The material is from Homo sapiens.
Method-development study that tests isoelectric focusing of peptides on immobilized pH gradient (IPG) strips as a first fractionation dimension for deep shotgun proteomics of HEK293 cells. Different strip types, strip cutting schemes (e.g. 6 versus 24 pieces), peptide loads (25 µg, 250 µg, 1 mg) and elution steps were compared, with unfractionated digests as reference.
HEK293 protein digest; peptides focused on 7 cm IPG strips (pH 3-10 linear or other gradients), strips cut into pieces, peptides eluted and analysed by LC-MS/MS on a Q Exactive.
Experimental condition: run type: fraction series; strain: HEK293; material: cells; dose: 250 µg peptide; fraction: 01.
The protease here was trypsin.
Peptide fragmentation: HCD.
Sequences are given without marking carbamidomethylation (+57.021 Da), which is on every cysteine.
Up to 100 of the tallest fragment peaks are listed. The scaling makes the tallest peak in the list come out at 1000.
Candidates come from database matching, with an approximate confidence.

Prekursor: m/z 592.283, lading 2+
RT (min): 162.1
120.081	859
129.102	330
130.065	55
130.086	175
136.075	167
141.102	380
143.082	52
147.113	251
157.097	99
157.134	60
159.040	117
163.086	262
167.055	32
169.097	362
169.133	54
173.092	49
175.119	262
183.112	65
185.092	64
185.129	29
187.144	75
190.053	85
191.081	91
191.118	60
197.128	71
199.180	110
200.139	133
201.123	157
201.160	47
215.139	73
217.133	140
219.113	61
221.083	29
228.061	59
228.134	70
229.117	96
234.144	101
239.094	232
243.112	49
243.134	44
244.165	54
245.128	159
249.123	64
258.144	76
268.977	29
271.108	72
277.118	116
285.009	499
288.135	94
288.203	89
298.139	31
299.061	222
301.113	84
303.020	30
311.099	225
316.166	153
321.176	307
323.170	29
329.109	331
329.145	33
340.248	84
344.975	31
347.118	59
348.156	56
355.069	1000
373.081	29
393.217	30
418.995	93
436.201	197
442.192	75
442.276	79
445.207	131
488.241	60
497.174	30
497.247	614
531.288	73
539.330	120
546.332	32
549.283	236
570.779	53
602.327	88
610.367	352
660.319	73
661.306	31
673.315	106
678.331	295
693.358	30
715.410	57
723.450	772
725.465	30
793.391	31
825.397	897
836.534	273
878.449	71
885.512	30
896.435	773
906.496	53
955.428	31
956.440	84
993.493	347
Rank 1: [Carbamyl]-FPAFELDSSK 0.99
Modifications: carbamylation on the N-terminus
Chemical formula: C54H78N12O18
Cleavages seen: 9 of 9
Protein's organism: Homo sapiens
Precursor neutral mass: 1182.551 Da
Residues the ladder does not order: none
Interpreted peaks: y1 = 147.113, y2 = 234.144, y3 = 321.176, y4 = 436.201, y5 = 549.283, y6 = 678.331, y7 = 825.397, y8 = 896.435, y9 = 993.493, y9^2+ = 497.247, b1 = 191.081, b2 = 288.135, y1-H2O = 129.102, y1-NH3 = 130.086, y6-H2O = 660.319, y6-NH3 = 661.306, y9-H2O^2+ = 488.241, a1 = 163.086, internal-PAF = 316.166, internal-AFE = 348.156, internal-PAFE = 445.207, internal-PAFELD = 673.315, immonium F = 120.081